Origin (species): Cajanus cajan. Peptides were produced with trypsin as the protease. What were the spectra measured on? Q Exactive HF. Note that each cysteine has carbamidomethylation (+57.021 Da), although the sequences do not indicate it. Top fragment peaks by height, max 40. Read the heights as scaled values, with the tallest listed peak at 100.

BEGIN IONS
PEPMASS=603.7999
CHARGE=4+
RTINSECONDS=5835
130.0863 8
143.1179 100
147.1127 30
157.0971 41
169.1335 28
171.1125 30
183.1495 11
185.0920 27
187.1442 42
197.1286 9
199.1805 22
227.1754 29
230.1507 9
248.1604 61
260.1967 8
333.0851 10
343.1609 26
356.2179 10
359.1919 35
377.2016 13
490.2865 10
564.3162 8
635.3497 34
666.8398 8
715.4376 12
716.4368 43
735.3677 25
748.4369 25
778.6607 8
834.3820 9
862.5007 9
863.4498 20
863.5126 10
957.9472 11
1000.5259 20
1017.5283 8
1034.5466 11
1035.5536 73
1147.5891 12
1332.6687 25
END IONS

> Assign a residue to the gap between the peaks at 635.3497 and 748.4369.
Here the gap is 113.0872, a match for leucine or isoleucine (L/I) with its residue mass of 113.0841.

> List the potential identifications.
SPVTICGDIHGQFHDLAELFR
Assignment confidence: 99%

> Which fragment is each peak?
a2 (157.0971), y5 (635.3497), b2 (185.0920), y12 2+ (735.3677), y6 (748.4369), y11 (1332.6687), y8 (1000.5259), y9 (1147.5891), y16 2+ (957.9472), int(CGD) (333.0851), y4 (564.3162), y11 2+ (666.8398)

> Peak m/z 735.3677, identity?
m/z 735.3677 is labelled y12 2+, which refers to the last 12 residues (HGQFHDLAELFR), charge 2+.

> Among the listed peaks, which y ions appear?
y4, y5, y6, y8, y9, y11, y12 and y16.

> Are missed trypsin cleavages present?
No missed sites.

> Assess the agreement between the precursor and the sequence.
A theoretical m/z of 603.7996 puts the error at +0.5 ppm.